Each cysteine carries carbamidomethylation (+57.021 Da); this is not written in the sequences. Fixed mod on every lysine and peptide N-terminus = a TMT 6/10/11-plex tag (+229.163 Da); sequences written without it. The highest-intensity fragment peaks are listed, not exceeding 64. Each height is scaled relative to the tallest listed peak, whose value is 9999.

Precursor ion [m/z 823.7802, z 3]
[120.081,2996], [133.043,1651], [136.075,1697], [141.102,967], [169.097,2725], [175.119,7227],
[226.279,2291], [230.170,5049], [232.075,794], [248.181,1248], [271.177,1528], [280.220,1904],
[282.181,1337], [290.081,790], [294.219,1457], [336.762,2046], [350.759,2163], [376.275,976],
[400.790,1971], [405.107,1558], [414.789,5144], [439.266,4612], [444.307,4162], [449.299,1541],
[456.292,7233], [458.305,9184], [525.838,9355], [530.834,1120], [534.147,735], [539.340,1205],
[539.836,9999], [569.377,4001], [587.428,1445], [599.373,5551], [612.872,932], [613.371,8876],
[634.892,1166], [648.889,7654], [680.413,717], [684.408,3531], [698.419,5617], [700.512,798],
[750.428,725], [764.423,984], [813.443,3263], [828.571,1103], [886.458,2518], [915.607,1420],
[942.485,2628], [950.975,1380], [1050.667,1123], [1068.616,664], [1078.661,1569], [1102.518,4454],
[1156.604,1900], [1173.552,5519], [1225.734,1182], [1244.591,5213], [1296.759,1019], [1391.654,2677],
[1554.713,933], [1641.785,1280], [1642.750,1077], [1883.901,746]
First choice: KLQSYFAACEDEIPAIR
Estimated confidence: very high
Molecular formula: C105[13C]8H179N25[15N]2O32S
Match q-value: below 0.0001
Protein: Pleckstrin homology domain-containing family M member 2 (PLEKHM2, Q8IWE5)
Protein positions: 20-36
Fragment assignments:
120.081 imm. F
133.043 imm. C(cam)
136.075 imm. Y
141.102 internal-PA-CO
169.097 internal-PA
175.119 y1
230.170 intact tag
232.075 internal-AC
271.177 y2-NH3
282.181 internal-IPA
290.081 internal-CE
294.219 b1++
350.759 b2++
405.107 internal-CED
414.789 b3++
439.266 y4-NH3
449.299 b4-H2O++
456.292 y4
458.305 b4++
530.834 b5-H2O++
534.147 internal-CEDE
539.836 b5++
569.377 y5
587.428 b1
613.371 b6++
648.889 b7++
680.413 y6-H2O
684.408 b8++
698.419 y6
700.512 b2
764.423 b9++
813.443 y7
828.571 b3
886.458 b11++
915.607 b4
942.485 y8
950.975 b12++
1050.667 a5
1078.661 b5
1102.518 y9
1173.552 y10
1225.734 b6
1244.591 y11
1391.654 y12
1554.713 y13

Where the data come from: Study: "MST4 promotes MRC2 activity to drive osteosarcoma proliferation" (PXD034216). The specimen is from Homo sapiens. Sample conditions: strain: SaOS-2; material: osteosarcoma cells; tmt mix: MST4 overexpression and empty vector control, three replicates each. Protease used: trypsin. Recorded with HCD fragmentation (instrument: Orbitrap Fusion).